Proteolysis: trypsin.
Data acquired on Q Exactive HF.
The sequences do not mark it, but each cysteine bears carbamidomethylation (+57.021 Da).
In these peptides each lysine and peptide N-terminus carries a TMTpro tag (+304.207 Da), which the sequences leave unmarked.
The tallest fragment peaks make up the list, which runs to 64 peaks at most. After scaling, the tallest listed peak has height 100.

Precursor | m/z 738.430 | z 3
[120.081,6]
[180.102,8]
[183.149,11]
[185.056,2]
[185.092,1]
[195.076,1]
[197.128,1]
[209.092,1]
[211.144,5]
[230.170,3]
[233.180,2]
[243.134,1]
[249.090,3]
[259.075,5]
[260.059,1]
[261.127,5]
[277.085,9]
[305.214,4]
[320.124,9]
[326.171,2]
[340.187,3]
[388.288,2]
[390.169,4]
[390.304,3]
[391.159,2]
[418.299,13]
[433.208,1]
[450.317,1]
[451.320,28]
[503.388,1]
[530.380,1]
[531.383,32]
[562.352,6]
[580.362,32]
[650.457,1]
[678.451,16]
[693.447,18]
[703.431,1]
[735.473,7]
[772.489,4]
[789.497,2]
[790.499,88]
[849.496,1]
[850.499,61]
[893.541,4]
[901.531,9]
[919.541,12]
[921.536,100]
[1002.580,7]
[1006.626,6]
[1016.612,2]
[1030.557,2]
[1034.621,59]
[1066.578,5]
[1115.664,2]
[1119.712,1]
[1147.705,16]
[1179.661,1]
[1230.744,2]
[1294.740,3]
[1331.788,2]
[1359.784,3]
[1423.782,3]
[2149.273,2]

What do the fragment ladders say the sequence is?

The precursor ion (m/z 738.430, charge 3+) has a neutral mass of 2212.268 Da.

y series read C-terminus first; origin at water plus a proton (19.018):
y1 451.320: +432.302 = K(+304.21)
y2 580.362: +129.042 = E
y3 693.447: +113.085 = L/I
y4 790.499: +97.052 = P
y5 919.541: +129.042 = E
y6 1066.578: +147.037 = M(+15.99)
y7 1179.661: +113.083 = L/I
Mass difference, last y ion to MH+: 1033.61 = an unresolved gap

b-ion series, N-terminus onward, starting at 1.007 (a proton):
b1 418.299: +417.292 = L/I with the terminal +304.21
b2 531.383: +113.084 = L/I
b3 678.451: +147.068 = F
b4 735.473: +57.022 = G
b5 850.499: +115.026 = D
b6 921.536: +71.037 = A
b7 1034.621: +113.085 = L/I
b8 1147.705: +113.084 = L/I
b9 1294.740: +147.035 = M(+15.99)
b10 1423.782: +129.042 = E

Match = LIFGDALLM(+15.99)EPLEK, mass (calc.) = 2212.267 Da. The ladders do not distinguish L from I.

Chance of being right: 0.99
Assignments:
921.536  b6+
790.499  y4+
850.499  b5+
1034.621  b7+
580.362  y2+
531.383  b2+
451.320  y1+
693.447  y3+
678.451  b3+
1147.705  b8+
418.299  b1+
919.541  y5+
183.149  int(PL-CO)
277.085  int(M(+15.99)E)
320.124  int(FGD)
901.531  y5-H2O+
1002.580  y6-CH4SO+
735.473  b4+
120.081  imm. F
1006.626  a7+
562.352  y2-H2O+
1066.578  y6+
261.127  int(LM(+15.99))
211.144  int(PL)
259.075  int(M(+15.99)E-H2O)
893.541  a6+
772.489  y4-H2O+
305.214  whole tag
390.169  int(LM(+15.99)E)
249.090  int(M(+15.99)E-CO)
1359.784  b10-CH4SO+
340.187  int(EPL)
1294.740  b9+
390.304  a1+
1423.782  b10+
1016.612  b7-H2O+
1230.744  b9-CH4SO+
391.159  int(FGDA)
1115.664  y7-CH4SO+
1119.712  a8+
243.134  int(LE)
650.457  a3+
503.388  a2+
1179.661  y7+
433.208  int(IFGD)